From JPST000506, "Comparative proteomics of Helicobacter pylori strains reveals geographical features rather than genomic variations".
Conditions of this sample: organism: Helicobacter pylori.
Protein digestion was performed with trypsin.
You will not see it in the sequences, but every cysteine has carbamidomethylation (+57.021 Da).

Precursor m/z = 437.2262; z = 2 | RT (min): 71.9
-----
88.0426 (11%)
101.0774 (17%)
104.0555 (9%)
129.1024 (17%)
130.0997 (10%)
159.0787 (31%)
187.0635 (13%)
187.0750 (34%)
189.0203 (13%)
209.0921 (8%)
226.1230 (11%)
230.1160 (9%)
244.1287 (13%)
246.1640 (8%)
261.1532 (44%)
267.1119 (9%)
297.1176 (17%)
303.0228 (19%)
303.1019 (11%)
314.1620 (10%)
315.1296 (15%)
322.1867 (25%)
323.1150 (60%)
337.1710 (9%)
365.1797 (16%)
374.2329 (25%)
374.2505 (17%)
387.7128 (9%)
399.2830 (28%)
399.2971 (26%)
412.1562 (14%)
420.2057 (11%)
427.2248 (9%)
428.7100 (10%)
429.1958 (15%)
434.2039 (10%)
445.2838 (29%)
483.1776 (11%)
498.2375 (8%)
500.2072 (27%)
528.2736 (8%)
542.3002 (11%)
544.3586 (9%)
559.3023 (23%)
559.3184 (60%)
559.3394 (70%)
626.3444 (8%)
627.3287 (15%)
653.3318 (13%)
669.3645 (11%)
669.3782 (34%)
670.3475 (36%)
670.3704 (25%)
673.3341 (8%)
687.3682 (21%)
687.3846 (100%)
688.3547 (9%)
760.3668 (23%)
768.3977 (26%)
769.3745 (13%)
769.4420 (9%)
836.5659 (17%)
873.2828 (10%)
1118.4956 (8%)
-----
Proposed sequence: DAQNALNK
Match probability: 90%
Mods: none | Elemental formula: C35H60N12O14 | Monoisotopic mass: 872.4352 Da | Precursor error: +3.0 ppm | Explained intensity: 38% | Bond coverage: 5 of 7 | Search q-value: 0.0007 | Residues the ladder does not order: D1-A2, N7-K8
Ion assignments:
-----
88.0426 (11%) "?"
101.0774 (17%) "?"
104.0555 (9%) "?"
129.1024 (17%) "y1-H2O"
130.0997 (10%) "?"
159.0787 (31%) "a2"
187.0635 (13%) "?"
187.0750 (34%) "b2"
189.0203 (13%) "?"
209.0921 (8%) "?"
226.1230 (11%) "?"
230.1160 (9%) "?"
244.1287 (13%) "y2-NH3"
246.1640 (8%) "?"
261.1532 (44%) "y2"
267.1119 (9%) "?"
297.1176 (17%) "b3-H2O"
303.0228 (19%) "?"
303.1019 (11%) "?"
314.1620 (10%) "?"
315.1296 (15%) "b3"
322.1867 (25%) "?"
323.1150 (60%) "?"
337.1710 (9%) "?"
365.1797 (16%) "?"
374.2329 (25%) "y3"
374.2505 (17%) "?"
387.7128 (9%) "?"
399.2830 (28%) "?"
399.2971 (26%) "?"
412.1562 (14%) "?"
420.2057 (11%) "?"
427.2248 (9%) "?"
428.7100 (10%) "prec-NH3 2+"
429.1958 (15%) "?"
434.2039 (10%) "?"
445.2838 (29%) "y4"
483.1776 (11%) "b5-NH3"
498.2375 (8%) "?"
500.2072 (27%) "b5"
528.2736 (8%) "?"
542.3002 (11%) "y5-NH3"
544.3586 (9%) "?"
559.3023 (23%) "?"
559.3184 (60%) "y5"
559.3394 (70%) "?"
626.3444 (8%) "?"
627.3287 (15%) "?"
653.3318 (13%) "?"
669.3645 (11%) "?"
669.3782 (34%) "?"
670.3475 (36%) "y6-NH3"
670.3704 (25%) "?"
673.3341 (8%) "?"
687.3682 (21%) "?"
687.3846 (100%) "y6"
688.3547 (9%) "?"
760.3668 (23%) "?"
768.3977 (26%) "?"
769.3745 (13%) "?"
769.4420 (9%) "?"
836.5659 (17%) "?"
873.2828 (10%) "?"
1118.4956 (8%) "?"
-----